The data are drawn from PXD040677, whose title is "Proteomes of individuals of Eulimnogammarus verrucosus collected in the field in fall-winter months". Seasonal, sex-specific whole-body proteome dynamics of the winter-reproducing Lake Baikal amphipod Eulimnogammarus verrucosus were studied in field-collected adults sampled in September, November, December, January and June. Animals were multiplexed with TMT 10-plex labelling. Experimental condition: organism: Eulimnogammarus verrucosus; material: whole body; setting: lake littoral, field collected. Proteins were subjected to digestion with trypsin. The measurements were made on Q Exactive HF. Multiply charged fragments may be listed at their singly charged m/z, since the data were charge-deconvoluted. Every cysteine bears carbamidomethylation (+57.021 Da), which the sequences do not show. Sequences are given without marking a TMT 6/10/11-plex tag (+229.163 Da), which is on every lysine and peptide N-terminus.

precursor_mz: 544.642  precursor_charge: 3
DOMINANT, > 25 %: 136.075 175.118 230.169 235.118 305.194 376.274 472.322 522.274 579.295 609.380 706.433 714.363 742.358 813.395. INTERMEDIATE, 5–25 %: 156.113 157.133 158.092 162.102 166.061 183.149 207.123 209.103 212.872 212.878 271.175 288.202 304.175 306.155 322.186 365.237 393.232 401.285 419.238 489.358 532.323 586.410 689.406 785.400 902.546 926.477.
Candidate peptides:
- YEGYALPHAILR (prob. 99%)
PTMs: only the fixed ones
Intensity explained: 86%
Bonds covered: 11 of 11
Peptide ends: one end was not made by the enzyme
Interpreted peaks: y1 +R = 175.118, y2 +L = 288.202, y3 +I = 401.285, y4 +A = 472.322, y5 +H = 609.380, y5(2+) = 305.194, y6 +P = 706.433, b1 +Y = 393.232, b2 +E = 522.274, b3 +G = 579.295, b4 +Y = 742.358, b5 +A = 813.395, b6 +L = 926.477, y1-NH3 = 158.092, y2-NH3 = 271.175, y6-NH3 = 689.406, a1 = 365.237, a4 = 714.363, a5 = 785.400, int(PH-CO) = 207.123, int(HA) = 209.103, int(PH) = 235.118, int(PHA) = 306.155, int(HAI) = 322.186, int(ALPH) = 419.238, int(PHAIL) = 532.323, Imm-Y = 136.075, whole tag = 230.169